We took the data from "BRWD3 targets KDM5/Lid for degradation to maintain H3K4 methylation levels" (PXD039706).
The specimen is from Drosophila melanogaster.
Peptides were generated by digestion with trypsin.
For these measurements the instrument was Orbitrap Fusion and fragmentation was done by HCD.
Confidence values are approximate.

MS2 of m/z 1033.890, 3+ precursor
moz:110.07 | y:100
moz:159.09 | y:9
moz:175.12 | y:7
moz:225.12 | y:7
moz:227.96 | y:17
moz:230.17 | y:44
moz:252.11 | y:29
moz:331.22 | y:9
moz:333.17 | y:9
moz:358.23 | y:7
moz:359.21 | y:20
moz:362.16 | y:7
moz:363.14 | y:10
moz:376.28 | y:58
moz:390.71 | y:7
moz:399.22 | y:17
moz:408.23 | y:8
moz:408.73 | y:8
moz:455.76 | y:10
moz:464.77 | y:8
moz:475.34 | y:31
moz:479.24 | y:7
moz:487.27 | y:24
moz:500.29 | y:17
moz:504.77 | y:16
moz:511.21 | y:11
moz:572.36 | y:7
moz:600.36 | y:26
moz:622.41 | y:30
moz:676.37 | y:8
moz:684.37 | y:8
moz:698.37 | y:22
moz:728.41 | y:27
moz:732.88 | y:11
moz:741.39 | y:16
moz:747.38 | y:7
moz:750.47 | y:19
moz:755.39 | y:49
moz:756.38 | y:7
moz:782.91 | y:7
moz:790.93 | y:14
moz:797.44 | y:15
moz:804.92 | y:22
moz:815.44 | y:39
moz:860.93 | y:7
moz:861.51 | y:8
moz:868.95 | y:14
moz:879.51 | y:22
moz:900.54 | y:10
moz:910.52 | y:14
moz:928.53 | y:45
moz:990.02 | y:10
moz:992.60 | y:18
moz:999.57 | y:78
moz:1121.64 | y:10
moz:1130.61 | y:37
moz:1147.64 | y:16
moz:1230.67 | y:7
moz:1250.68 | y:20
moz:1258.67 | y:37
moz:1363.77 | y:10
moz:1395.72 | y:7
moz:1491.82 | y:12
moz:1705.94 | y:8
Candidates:
- [+229.1629]-EQLQSLAMQHNVQIEEIEQFVK[+229.1629] - firm, 99%
Modifications: a TMT 6/10/11-plex tag on the N-terminus and a TMT 6/10/11-plex tag on K22
Formula: C131[13C]8H225N33[15N]2O42S
Explained intensity: 78%
Bonds covered: 21 of 21
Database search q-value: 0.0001
From protein: Tiggrin (Tig, Q9VMD9)
Peaks accounted for: immonium H 110.07; cleaved tag 230.17; internal HN 252.11; a1 331.22; b1 359.21; y1 376.28; y2 475.34; internal QHNV 479.24; b2 487.27; internal MQHN 511.21; a3 572.36; b3 600.36; y3 622.41; b10(2+) 698.37; b4 728.41; y4 750.47; b11(2+) 755.39; b5-H2O 797.44; b12(2+) 804.92; b5 815.44; y5-H2O 861.51; b13(2+) 868.95; y5 879.51; a6 900.54; b6-H2O 910.52; b6 928.53; b15(2+) 990.02; y6 992.60; b7 999.57; y7 1121.64; b8 1130.61; a9 1230.67; y8 1250.68; b9 1258.67; y9 1363.77; b10 1395.72; y10 1491.82